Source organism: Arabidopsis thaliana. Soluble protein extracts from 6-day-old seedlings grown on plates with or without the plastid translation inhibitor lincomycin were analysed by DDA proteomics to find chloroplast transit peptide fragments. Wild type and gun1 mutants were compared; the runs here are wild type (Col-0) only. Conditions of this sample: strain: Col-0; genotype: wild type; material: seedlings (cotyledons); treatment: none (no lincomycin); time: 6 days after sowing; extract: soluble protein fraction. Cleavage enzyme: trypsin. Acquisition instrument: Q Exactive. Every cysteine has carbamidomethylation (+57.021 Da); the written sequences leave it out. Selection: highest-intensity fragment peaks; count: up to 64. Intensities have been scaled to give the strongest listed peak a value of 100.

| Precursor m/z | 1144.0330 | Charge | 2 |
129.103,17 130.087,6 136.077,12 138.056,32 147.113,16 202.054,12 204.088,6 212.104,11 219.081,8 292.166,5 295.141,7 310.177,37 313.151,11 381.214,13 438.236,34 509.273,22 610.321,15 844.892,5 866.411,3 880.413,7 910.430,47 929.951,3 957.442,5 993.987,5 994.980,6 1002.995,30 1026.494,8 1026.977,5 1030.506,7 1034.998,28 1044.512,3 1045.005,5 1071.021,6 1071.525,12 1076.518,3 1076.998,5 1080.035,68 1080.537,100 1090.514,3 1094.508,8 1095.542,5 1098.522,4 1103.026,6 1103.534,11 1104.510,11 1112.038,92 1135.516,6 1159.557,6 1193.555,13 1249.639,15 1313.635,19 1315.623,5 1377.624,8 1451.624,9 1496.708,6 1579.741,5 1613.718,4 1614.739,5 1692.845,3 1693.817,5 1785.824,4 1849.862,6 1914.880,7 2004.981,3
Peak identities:
* 147.113 = y_1
* 310.177 = y_2
* 381.214 = y_3
* 438.236 = y_4
* 509.273 = y_5
* 610.321 = y_6
* 910.430 = y_9
* 1193.555 = y_12
* 1496.708 = y_14
* 1034.998 = y_19^2
* 219.081 = b_2
* 1094.508 = b_9
* 1377.624 = b_12
* 129.103 = y_1-H2O
* 130.087 = y_1-NH3
* 292.166 = y_2-H2O
* 1692.845 = y_16-CH4SO
* 2004.981 = y_19-CH4SO
* 1002.995 = y_19-CH4SO^2
* 1313.635 = b_12-CH4SO
* 1785.824 = b_17-CH4SO
* 1112.038 = prec-CH4SO^2
* 1135.516 = prec-NH3^2
* 295.141 = internal PNT-H2O
* 313.151 = internal PNT
* 136.077 = Y immonium
Best hit: AM(+15.99)PNTLM(+15.99)FRPADGNETAGAYK - 0.99
Modified residues: oxidation on M2 and oxidation on M7; Elemental formula: C97H151N27O33S2; Error: +4.6 ppm; Share of listed intensity explained: 53%; Backbone bonds with an ion: 10 of 20; Order not fixed by the main ion series: A1-M2, P3-M7, F8-R9, P10-D12, G13-E15